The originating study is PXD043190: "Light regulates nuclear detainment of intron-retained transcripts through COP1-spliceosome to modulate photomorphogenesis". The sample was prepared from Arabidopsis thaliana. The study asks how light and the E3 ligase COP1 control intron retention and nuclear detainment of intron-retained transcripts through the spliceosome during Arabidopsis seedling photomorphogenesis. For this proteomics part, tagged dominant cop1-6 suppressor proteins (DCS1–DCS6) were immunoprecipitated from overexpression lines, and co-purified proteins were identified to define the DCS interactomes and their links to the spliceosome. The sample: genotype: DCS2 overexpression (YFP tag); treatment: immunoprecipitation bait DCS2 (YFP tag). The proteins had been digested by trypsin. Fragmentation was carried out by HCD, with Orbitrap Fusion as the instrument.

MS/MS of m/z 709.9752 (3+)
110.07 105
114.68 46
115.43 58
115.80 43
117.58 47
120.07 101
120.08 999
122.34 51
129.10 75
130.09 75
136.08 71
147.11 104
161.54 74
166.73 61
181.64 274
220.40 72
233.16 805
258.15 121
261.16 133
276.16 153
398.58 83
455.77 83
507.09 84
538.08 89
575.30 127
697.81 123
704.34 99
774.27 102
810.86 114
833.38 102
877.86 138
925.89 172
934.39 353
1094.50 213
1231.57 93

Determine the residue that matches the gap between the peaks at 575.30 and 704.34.
Gap: 129.04 | Match: glutamate (E) | Residue mass: 129.04

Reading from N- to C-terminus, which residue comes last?
K, that is, lysine.

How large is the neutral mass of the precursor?
Evaluating 3 × (m/z − 1.00728) gives 2126.904 Da.

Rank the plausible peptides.
1) FLNDEDYHGGFEEGEIEK (prob. 99%)

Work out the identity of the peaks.
110.07  Imm-H
120.08  Imm-F
129.10  y1-18
130.09  y1-17
136.08  Imm-Y
147.11  y1
233.16  a2
258.15  y2-18
261.16  b2
276.16  y2
575.30  y5
697.81  y12^2+
704.34  y6
810.86  y14-18^2+
833.38  y7
925.89  y16-17^2+
934.39  y16^2+
1094.50  y10
1231.57  y11

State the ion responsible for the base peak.
The ion observed at m/z 120.08 is Imm-F. It represents the immonium ion of phenylalanine.

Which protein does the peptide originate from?
Strigolactone esterase D14 (D14, Q9SQR3), residues 126 to 143 (other genes whose proteins hold it: 2).